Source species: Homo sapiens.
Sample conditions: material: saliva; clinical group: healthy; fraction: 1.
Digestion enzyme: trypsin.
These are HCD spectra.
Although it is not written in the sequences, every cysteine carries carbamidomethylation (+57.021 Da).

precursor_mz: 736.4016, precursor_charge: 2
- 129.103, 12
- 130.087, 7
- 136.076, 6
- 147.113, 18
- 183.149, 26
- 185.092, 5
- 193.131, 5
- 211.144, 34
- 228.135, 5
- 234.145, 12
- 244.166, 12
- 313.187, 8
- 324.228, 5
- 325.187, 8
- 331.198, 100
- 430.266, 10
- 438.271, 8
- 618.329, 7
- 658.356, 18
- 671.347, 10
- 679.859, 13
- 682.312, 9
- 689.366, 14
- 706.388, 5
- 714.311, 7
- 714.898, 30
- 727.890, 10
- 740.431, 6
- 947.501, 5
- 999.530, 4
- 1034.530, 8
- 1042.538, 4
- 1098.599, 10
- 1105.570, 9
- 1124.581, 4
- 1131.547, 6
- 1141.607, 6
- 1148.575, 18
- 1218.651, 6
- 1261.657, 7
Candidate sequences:
1) LPINSTR[Deamidated]AGMVPSK [75%]
2) LPIN[Deamidated]STRAGMVPSK [25%]
Too few site-determining ions to place the modification firmly.
Protein: Mitochondrial antiviral-signaling protein (MAVS, Q7Z434)
Position in protein: 349-362
Measured neutral mass: 1470.789 Da
Assignments (best match):
y1+: 147.113
y2+: 234.145
y3+: 331.198
y4+: 430.266
y6+: 618.329
y7+: 689.366
y9+: 947.501
y10+: 1034.530
y11+: 1148.575
y12+: 1261.657
y13++: 679.859
b2+: 211.144
b3+: 324.228
b4+: 438.271
b10+: 1042.538
b11+: 1141.607
y1-H2O+: 129.103
y1-NH3+: 130.087
y3-H2O+: 313.187
y11-NH3+: 1131.547
b2-H2O+: 193.131
b11-NH3+: 1124.581
a2+: 183.149
p-NH3++: 727.890
int. PS: 185.092
int. IN: 228.135
int. PIN: 325.187